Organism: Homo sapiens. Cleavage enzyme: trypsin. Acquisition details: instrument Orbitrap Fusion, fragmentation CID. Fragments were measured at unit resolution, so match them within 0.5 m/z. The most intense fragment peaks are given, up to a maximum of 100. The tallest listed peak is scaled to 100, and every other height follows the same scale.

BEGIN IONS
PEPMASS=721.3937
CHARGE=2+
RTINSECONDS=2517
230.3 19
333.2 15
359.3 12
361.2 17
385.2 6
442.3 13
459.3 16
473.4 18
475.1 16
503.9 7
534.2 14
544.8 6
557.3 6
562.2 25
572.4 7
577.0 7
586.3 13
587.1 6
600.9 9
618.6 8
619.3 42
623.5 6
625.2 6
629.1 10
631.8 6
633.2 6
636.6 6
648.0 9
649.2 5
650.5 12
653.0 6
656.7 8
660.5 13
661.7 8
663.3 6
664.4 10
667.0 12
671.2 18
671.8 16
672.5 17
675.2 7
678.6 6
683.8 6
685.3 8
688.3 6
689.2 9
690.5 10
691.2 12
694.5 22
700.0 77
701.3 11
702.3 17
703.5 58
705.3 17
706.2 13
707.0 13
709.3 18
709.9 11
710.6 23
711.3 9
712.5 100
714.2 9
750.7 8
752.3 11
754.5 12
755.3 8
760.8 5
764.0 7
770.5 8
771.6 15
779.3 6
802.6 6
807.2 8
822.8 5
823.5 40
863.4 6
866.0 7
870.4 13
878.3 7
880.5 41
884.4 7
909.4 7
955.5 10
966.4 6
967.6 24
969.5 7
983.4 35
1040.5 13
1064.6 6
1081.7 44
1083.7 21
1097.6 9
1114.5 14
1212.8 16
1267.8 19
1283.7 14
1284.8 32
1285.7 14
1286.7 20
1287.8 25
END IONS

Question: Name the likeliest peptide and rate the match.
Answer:
- (tmt)-MNSGPPGLGGK(ac)R 99%

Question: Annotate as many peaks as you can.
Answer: 459.3 is y4; 572.4 is y5; 823.5 is y8; 880.5 is y9; 967.6 is y10; 1081.7 is y11; 361.2 is b1; 475.1 is b2; 562.2 is b3; 619.3 is b4; 870.4 is b7; 983.4 is b8; 1040.5 is b9; 1097.6 is b10; 1267.8 is b11; 385.2 is y3-NH3; 442.3 is y4-NH3; 863.4 is y9-NH3; 1064.6 is y11-NH3; 966.4 is b8-NH3; 333.2 is a1; 534.2 is a3; 688.3 is a5; 712.5 is prec-H2O++